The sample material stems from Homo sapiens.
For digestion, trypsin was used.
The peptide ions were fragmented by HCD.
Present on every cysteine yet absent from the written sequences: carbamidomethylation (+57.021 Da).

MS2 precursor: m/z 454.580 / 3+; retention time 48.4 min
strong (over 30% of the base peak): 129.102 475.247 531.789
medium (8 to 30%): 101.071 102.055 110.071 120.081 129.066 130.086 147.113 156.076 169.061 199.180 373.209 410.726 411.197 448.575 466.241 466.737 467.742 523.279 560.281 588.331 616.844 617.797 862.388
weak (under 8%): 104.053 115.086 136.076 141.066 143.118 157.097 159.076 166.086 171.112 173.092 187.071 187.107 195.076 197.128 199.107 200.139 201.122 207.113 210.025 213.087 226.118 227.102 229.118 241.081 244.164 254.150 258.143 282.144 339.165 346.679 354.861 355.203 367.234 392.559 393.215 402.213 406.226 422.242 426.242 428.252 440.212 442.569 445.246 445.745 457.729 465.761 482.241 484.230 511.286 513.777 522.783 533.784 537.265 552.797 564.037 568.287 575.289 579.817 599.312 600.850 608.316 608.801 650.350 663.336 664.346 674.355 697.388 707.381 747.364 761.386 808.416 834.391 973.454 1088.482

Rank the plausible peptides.
EGLIERTERMK, very high, 99%

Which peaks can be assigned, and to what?
102.055 a1, 104.053 imm(M), 129.102 y1-H2O, 130.086 y1-NH3, 143.118 internal-GL-CO, 147.113 y1, 159.076 a2, 169.061 b2-H2O, 171.112 internal-GL, 187.071 b2, 282.144 b3-H2O, 354.861 y8³⁺, 392.559 y9³⁺, 402.213 y6-NH3²⁺, 410.726 y6²⁺, 448.575 p-H2O³⁺, 466.241 y7-H2O²⁺, 466.737 y7-NH3²⁺, 475.247 y7²⁺, 522.783 y8-H2O²⁺, 523.279 y8-NH3²⁺, 531.789 y8²⁺, 533.784 b9-H2O²⁺, 579.817 y9-NH3²⁺, 588.331 y9²⁺, 599.312 b10-H2O²⁺, 608.316 b10²⁺, 616.844 y10²⁺, 664.346 y5